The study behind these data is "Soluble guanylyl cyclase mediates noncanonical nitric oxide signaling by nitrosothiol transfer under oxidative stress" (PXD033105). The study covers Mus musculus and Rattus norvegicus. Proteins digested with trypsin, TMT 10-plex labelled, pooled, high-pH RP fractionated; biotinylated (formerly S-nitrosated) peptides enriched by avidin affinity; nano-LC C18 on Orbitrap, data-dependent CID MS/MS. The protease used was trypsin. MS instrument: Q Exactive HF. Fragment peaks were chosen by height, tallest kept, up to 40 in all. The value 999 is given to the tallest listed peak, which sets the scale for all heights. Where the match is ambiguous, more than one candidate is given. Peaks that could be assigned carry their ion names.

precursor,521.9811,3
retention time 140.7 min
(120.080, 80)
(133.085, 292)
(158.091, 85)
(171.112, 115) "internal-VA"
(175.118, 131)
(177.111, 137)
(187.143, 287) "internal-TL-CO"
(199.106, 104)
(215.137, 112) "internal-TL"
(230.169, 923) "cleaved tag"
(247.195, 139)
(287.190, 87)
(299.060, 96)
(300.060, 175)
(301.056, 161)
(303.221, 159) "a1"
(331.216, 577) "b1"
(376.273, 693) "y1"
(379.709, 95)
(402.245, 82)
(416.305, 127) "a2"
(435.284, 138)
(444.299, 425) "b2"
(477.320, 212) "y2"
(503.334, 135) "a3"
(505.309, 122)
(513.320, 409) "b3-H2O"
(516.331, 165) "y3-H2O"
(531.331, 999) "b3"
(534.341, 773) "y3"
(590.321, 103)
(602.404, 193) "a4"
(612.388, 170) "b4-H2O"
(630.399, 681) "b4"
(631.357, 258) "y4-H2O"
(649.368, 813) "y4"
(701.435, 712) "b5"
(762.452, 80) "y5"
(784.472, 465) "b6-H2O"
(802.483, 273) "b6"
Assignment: (tmt)-TISVATLDGTK(tmt) (confidence 99%)
Elemental formula: C63[13C]8H124N14[15N]2O22
Error: -4.5 ppm
Bonds covered: 10 of 10
Taxon: Rattus norvegicus
Precursor neutral mass: 1562.921 Da